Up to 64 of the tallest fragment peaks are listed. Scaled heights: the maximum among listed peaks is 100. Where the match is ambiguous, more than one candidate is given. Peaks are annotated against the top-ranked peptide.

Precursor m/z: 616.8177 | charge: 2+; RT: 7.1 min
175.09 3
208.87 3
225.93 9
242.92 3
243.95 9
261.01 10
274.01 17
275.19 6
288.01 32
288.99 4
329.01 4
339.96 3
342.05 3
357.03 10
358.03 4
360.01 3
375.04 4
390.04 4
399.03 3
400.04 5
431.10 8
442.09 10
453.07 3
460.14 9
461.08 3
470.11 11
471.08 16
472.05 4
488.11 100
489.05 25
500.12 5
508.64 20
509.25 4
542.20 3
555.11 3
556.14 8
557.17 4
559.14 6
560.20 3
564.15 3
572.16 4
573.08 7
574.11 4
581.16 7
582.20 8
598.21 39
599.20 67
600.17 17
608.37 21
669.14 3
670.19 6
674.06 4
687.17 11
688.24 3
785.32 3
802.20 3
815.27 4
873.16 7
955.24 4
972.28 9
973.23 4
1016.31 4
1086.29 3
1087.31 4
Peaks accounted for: 242.92 -> y2-H2O; 243.95 -> y2-NH3; 261.01 -> y2; 274.01 -> b5++; 342.05 -> y3-H2O; 360.01 -> y3; 390.04 -> a4; 400.04 -> b4-H2O; 431.10 -> y4; 508.64 -> y9++; 542.20 -> y5-NH3; 559.14 -> y5; 560.20 -> y5 isotope; 670.19 -> y6-NH3; 674.06 -> b6; 687.17 -> y6; 688.24 -> y6 isotope; 802.20 -> b7; 815.27 -> y7; 873.16 -> b8; 955.24 -> b9-NH3; 972.28 -> b9; 973.23 -> b9 isotope; 1016.31 -> y9; 1086.29 -> b10
Candidate: SESNKQQAVNK (99%)
Mods: none; Monoisotopic mass: 1231.6157 Da; Matched intensity: 25%; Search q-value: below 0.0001

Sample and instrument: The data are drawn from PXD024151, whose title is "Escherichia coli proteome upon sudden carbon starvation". In terms of species, the sample is from Escherichia coli. Sample conditions: material: cells. The digestion used trypsin. Instrument: LTQ Orbitrap Elite (fragmentation by CID). Expect fragment mass errors of up to 0.5 m/z.